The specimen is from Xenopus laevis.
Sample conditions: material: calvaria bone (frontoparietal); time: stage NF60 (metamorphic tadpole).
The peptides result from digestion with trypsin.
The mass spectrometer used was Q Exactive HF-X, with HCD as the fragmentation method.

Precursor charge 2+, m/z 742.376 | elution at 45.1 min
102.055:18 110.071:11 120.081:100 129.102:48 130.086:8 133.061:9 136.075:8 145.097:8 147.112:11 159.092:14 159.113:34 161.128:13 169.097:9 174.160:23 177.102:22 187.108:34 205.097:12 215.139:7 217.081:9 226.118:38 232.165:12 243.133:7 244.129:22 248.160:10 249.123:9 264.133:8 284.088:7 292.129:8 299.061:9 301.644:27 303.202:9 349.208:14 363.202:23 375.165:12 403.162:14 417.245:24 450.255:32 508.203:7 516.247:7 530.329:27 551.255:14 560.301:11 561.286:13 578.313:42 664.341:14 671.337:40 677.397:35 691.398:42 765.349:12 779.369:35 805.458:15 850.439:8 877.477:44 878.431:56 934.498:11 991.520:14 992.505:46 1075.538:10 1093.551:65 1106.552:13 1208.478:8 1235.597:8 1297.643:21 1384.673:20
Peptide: VSGFTDWIQTTTK
Confidence: near certain
Calculated mass: 1482.7355 Da
Bonds covered: 12 of 12
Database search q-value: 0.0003
Neutral mass: 1482.737 Da
Residues whose order the peaks leave open: none
Peaks accounted for:
102.055 18 ?
110.071 11 ?
120.081 100 F immonium
129.102 48 y1-H2O+
130.086 8 y1-NH3+
133.061 9 ?
136.075 8 ?
145.097 8 ?
147.112 11 y1+
159.092 14 W immonium
159.113 34 a2+
161.128 13 ?
169.097 9 b2-H2O+
174.160 23 ?
177.102 22 GF-CO internal
187.108 34 b2+
205.097 12 GF internal
215.139 7 ?
217.081 9 TD internal
226.118 38 b3-H2O+
232.165 12 ?
243.133 7 ?
244.129 22 b3+
248.160 10 y2+
249.123 9 FT internal
264.133 8 ?
284.088 7 ?
292.129 8 SGF internal
299.061 9 ?
301.644 27 ?
303.202 9 ?
349.208 14 y3+
363.202 23 ?
375.165 12 ?
403.162 14 TDW internal
417.245 24 ?
450.255 32 y4+
508.203 7 ?
516.247 7 TDWI internal
530.329 27 ?
551.255 14 ?
560.301 11 y5-H2O+
561.286 13 y5-NH3+
578.313 42 y5+
664.341 14 ?
671.337 40 ?
677.397 35 ?
691.398 42 y6+
765.349 12 ?
779.369 35 ?
805.458 15 ?
850.439 8 ?
877.477 44 y7+
878.431 56 ?
934.498 11 ?
991.520 14 ?
992.505 46 y8+
1075.538 10 y9-H2O+
1093.551 65 y9+
1106.552 13 ?
1208.478 8 ?
1235.597 8 ?
1297.643 21 y11+
1384.673 20 y12+